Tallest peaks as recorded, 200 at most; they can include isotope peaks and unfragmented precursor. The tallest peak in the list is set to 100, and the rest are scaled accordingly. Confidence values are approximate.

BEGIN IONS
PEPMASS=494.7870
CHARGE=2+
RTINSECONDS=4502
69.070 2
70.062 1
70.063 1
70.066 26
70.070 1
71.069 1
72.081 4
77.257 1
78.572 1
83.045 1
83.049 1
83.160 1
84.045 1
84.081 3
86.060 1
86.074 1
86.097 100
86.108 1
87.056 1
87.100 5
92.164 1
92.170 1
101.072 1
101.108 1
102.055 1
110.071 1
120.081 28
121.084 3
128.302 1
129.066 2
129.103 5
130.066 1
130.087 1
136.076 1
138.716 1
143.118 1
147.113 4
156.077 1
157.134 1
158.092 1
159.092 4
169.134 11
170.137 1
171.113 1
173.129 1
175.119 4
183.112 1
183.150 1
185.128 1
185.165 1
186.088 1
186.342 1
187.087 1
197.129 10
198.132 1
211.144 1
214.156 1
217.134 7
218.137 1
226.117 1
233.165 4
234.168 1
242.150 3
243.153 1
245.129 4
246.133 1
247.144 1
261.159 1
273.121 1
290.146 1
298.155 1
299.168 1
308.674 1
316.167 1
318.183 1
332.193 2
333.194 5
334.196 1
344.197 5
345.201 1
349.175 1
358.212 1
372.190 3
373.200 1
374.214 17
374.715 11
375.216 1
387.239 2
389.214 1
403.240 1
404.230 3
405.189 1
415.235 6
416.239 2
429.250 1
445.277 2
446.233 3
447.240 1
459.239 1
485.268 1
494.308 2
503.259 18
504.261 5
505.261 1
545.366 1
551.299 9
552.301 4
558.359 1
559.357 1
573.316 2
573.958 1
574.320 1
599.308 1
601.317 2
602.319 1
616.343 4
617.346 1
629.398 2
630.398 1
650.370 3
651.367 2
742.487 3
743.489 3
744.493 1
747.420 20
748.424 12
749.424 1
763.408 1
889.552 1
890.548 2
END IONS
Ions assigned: 147.113 y1, 333.194 y2, 404.230 y3, 551.299 y4, 650.370 y5, 747.420 y6, 374.214 y6(2+), 129.066 b2, 242.150 b3, 129.103 y1-18, 130.087 y1-17, 316.167 y2-17, 101.072 a2, 214.156 a3, 143.118 internal-GI-28, 169.134 internal-PV-28, 171.113 internal-GI, 183.150 internal-IP-28, 197.129 internal-PV, 211.144 internal-IP, 247.144 internal-VF, 318.183 internal-VFA, 344.197 internal-PVF, 415.235 internal-PVFA, 504.261 internal-VFAW, 601.317 internal-PVFAW, 70.066 immonium P, 72.081 immonium V, 84.081 immonium K-17, 86.097 immonium L/I, 101.108 immonium K, 120.081 immonium F, 159.092 immonium W, 71.069 immonium P 13C, 87.100 immonium L/I 13C, 121.084 immonium F 13C, 170.137 internal-PV-28 13C, 198.132 internal-PV 13C, 243.153 b3 13C, 334.196 y2 13C, 345.201 internal-PVF 13C, 374.715 y6(2+) 13C, 375.216 y6(2+) 13C2, 416.239 internal-PVFA 13C, 505.261 internal-VFAW 13C, 552.301 y4 13C, 602.319 internal-PVFAW 13C, 748.424 y6 13C, 749.424 y6 13C2
Suggested sequence: AGIPVFAWK
How sure: 0.99
Other possibilities: none
Modified residues: none
Molecular formula: C50H73N11O10
Theoretical neutral mass: 987.5542 Da
Intensity explained: 74%
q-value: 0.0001
Stretches of unproven order: A1-G2

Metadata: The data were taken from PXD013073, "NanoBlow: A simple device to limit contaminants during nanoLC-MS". In terms of species, the sample is from Mus musculus. Sample details: material: brain tryptic digest; dose: 100 ng peptide injected. Protease used: trypsin. The mass spectrometer used was Q Exactive, with HCD as the fragmentation method.